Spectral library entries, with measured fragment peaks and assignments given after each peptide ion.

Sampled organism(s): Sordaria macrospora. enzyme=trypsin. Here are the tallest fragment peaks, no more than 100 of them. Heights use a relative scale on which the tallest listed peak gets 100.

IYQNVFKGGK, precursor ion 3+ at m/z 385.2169
84.045 4 immonium Q-17
84.081 9 immonium K-17
86.097 100 immonium L/I
101.071 4 immonium Q
120.081 6 immonium F
126.460 1
129.102 14 y1-18
130.086 3 y1-17
136.075 78 immonium Y
147.044 1
147.113 3 y1
181.061 1
181.097 23
186.124 4 y2-18
197.943 1
198.088 1
204.134 3 y2
214.118 3 int. NV
225.098 3
226.082 4
243.108 3 int. QN
243.143 1 y3-18
249.159 18 a2
258.075 2
261.155 20 y3
264.134 1 int. YQ-28
275.102 8
276.170 7 int. FK
277.152 1 b2
280.128 1
292.128 19 int. YQ
297.155 4
325.149 2
342.176 1 int. QNV
361.186 4 int. NVF
371.238 4 y4-18
389.249 10 y4
406.175 6 int. YQN
430.242 17
430.734 14 y8-17(2+)
439.250 1 y8(2+)
477.246 1
503.259 4
505.237 1 int. YQNV
518.308 4
520.779 10 y9(2+)
536.318 31 y5
546.303 2
621.334 1
635.388 14 y6
731.402 2
732.394 5 y7-17
749.429 45 y7
841.463 5
843.424 2
860.464 7 y8-17
877.476 4 y8
888.451 3
Chance of being right: 99%

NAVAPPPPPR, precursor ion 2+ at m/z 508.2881
72.079 26 immonium V
74.061 2
84.045 5
84.081 9
86.097 9
87.055 5 a1
88.040 3
98.060 2
101.071 1
102.055 6
110.071 3
113.071 1
120.081 1
126.055 3
129.102 15
130.086 2
136.076 2
141.066 4
141.102 4 int. AP-28
147.113 3
158.092 19 a2
167.118 1 int. PP-28
169.096 5 int. AP
171.113 3 int. AV
175.119 5 y1
186.087 38 b2
187.144 7
195.112 4 int. PP
196.944 2
212.102 1
215.140 2
226.118 4
233.642 4
240.134 2
257.126 2
257.161 10 a3
267.145 6 b3-18
268.129 9 b3-17
270.145 1
272.172 1 y2
282.167 8 y5(2+)
285.155 66 b3
309.191 1
310.176 1
330.694 27 y6(2+)
339.165 1 b4-17
352.197 2 y3-17
356.192 8 b4
369.225 3 y3
401.229 1
449.249 3 y4-17
466.277 19 y4
546.299 1 y5-17
563.330 28 y5
583.292 1
621.336 3
643.357 2 y6-17
660.382 100 y6
731.418 46 y7
801.461 6
830.488 9 y8
Chance of being right: 99%